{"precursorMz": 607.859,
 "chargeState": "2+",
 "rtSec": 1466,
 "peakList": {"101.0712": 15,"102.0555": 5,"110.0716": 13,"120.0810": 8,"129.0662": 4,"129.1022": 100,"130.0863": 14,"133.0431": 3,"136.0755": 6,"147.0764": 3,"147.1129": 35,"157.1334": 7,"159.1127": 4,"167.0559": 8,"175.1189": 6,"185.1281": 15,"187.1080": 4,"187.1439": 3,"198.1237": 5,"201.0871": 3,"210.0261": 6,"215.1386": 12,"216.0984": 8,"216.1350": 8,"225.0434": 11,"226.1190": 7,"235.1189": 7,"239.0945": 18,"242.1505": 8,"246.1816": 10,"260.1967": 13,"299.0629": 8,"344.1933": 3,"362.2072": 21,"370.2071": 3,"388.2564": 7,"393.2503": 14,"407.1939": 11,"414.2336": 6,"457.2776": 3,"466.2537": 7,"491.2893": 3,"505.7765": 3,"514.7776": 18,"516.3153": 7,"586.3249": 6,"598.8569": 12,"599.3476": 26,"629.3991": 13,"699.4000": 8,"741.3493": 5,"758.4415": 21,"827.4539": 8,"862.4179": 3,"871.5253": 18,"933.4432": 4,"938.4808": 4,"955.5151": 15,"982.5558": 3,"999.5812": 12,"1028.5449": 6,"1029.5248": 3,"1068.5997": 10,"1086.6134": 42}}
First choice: KSQLELQQLK
Certainty: very high
Modified residues: none
Chemical formula: C53H95N15O17
Calculated mass: 1213.7030 Da
Backbone bonds with an ion: 9 of 9
Neutral mass: 1213.703 Da
Order taken from the database: none
Labelled peaks: 129.10 y1-18, 1086.61 y9, 147.11 y1, 599.35 precursor-17^2, 758.44 y6, 871.53 y7, 101.07 immonium Q, 955.52 b8, 130.09 y1-17, 260.20 y2, 629.40 y5, 999.58 y8, 598.86 precursor-18^2, 1068.60 b9, 699.40 b6, 827.45 b7, 242.15 int(QL), 216.14 b2, 216.10 int(SQ), 388.26 y3, 516.32 y4, 586.32 b5, 414.23 b7^2, 198.12 b2-18, 102.06 immonium E, 370.21 int(LQQ), 491.29 y8-18^2, 982.56 y8-17, 457.28 b4, 344.19 b3

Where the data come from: The sample comes from Homo sapiens. Conditions of this sample: strain: HUVEC; material: endothelial cell lysate immunoprecipitate; treatment: untreated; time: 0 min; method: nanoLC-MS/MS Q Exactive, label-free DDA. Precursors were fragmented using HCD.